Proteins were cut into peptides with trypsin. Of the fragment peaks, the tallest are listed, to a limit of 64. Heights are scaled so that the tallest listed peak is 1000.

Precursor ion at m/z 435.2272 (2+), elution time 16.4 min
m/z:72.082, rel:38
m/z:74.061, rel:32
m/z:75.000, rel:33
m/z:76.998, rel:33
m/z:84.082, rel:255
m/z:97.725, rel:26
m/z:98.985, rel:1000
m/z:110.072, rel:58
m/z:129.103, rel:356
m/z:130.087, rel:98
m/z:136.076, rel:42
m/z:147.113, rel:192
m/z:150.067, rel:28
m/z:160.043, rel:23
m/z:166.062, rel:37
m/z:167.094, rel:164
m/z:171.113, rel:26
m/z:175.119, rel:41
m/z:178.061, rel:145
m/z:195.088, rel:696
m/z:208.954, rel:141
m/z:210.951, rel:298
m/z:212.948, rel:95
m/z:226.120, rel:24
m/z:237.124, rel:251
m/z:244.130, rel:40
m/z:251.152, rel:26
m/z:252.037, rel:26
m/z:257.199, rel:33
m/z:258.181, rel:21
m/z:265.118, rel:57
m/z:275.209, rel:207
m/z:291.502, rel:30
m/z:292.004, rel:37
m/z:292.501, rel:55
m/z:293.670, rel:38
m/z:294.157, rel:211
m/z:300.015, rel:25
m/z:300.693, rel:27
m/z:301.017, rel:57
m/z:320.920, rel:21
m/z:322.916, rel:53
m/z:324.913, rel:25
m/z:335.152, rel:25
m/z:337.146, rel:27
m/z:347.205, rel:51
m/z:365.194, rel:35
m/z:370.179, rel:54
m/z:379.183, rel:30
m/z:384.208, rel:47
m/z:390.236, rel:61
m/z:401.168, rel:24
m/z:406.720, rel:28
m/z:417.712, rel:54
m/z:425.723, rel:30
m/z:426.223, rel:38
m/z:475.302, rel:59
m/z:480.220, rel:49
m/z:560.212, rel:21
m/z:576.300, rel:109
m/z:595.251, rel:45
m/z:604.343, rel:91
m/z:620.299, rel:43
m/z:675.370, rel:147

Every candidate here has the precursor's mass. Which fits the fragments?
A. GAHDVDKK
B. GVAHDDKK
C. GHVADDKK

The answer is GHVADDKK, option C. Count the b and y ions that match: 6 for A, 7 for B and 11 for C.

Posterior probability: 99%
Annotation: imm V 72.08, imm K-NH3 84.08, imm H 110.07, y1-H2O 129.10, y1-NH3 130.09, y1 147.11, a2 167.09, b2 195.09, y4-H2O^2+ 244.13, y2-H2O 257.20, y2-NH3 258.18, y2 275.21, b3 294.16, b4 365.19, y3 390.24, internal VADD 401.17, y7^2+ 406.72, parent-H2O^2+ 426.22, b5 480.22, y5 576.30, b6 595.25, y6 675.37